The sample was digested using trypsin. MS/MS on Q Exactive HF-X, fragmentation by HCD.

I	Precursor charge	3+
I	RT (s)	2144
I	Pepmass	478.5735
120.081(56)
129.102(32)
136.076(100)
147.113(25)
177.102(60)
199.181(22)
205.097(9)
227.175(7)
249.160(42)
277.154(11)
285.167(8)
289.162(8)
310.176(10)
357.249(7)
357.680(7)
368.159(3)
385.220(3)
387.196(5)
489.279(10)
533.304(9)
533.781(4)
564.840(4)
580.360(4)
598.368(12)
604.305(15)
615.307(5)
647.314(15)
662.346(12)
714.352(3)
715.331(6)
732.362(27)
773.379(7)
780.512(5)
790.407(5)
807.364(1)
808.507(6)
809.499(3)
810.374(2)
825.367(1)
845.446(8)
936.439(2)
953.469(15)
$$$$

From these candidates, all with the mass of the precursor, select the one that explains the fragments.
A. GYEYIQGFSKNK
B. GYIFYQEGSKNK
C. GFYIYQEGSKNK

C (GFYIYQEGSKNK). Tally of matched b and y ions: 1 for A, 5 for B and 9 for C.

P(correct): 99%
Fragment matches: 120.08 is immonium F | 129.10 is y(1)-18 | 136.08 is immonium Y | 147.11 is y(1) | 177.10 is a(2) | 205.10 is b(2) | 249.16 is internal-YI-28 | 277.15 is internal-YI | 368.16 is b(3) | 387.20 is y(7)-17^2+ | 533.30 is y(5) | 533.78 is y(9)^2+ | 615.31 is y(10)^2+ | 662.35 is y(6) | 773.38 is y(7)-17 | 790.41 is y(7) | 936.44 is y(8)-17 | 953.47 is y(8)